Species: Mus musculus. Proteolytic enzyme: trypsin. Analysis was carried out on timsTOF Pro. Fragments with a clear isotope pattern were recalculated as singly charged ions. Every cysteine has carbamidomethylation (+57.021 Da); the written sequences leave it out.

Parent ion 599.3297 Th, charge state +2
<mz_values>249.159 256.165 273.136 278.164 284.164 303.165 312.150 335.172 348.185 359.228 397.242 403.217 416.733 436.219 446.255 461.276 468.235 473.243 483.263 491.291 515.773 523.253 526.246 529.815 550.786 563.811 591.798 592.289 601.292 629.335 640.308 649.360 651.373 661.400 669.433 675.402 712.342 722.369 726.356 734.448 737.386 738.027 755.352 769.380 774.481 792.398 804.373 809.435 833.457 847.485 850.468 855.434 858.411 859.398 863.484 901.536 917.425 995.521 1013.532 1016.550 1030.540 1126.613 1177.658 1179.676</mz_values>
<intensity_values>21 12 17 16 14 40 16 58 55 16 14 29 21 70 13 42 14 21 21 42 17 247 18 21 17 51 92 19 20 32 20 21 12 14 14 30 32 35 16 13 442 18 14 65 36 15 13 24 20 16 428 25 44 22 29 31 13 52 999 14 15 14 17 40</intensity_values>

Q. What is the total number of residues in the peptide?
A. 10 residues long.

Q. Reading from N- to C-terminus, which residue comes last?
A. Lysine, written K.

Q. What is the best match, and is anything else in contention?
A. ALYIK[+86.0368]STMGK
Confidence in the match: 0.90

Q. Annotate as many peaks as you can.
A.
335.172 y3
403.217 int(K[+86.0368]ST)
416.733 y7-H2O 2+
436.219 y4
461.276 b4
523.253 y5
563.811 y9 2+
675.402 b5
737.386 y6
850.468 y7
863.484 b7
995.521 y8-H2O
1013.532 y8
1126.613 y9

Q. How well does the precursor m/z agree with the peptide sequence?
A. Using the theoretical m/z of 599.3310, one obtains an error of -2.2 ppm.

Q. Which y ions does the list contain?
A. y3, y4, y5, y6, y7, y8 and y9.